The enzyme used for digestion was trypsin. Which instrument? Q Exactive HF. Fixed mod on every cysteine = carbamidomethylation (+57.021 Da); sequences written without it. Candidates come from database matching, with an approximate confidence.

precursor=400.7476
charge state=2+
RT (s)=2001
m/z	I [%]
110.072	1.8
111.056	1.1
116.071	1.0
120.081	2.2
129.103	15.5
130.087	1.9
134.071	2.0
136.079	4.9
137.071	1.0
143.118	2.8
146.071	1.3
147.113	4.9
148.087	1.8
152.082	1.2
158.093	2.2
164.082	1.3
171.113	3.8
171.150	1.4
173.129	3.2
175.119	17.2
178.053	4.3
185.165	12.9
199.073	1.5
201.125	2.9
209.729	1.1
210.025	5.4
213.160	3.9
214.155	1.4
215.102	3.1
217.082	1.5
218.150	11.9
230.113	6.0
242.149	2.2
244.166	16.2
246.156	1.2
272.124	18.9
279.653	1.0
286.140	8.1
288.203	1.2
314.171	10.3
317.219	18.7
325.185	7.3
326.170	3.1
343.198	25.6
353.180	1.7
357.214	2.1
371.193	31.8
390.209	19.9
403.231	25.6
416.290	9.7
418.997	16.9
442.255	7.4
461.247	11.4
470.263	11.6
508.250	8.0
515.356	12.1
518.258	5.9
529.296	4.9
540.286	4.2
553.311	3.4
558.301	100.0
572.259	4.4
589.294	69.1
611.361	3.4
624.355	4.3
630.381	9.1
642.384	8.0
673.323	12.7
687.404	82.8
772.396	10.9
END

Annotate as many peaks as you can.
y1 +K = 147.113, y2 +A = 218.150, y3 +V = 317.219, y4 +V = 416.290, y5 +V = 515.356, y6 +D = 630.381, y7 +G = 687.404, b2 +LG = 171.113, b3 +D = 286.140, y1-H2O = 129.103, y1-NH3 = 130.087, y2-NH3 = 201.125, a2 = 143.118, internal GDV = 272.124, internal DVV = 314.171, internal GDVV = 371.193

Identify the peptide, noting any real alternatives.
- LGDVVVAK (0.99)
Probable co-eluting peptide: LSVKVDPASQR/3 at m/z 400.56, with y1 = 175.119, y3 = 390.209, y4 = 461.247, y5 = 558.301, b6 = 642.384, y6 = 673.323, y7 = 772.396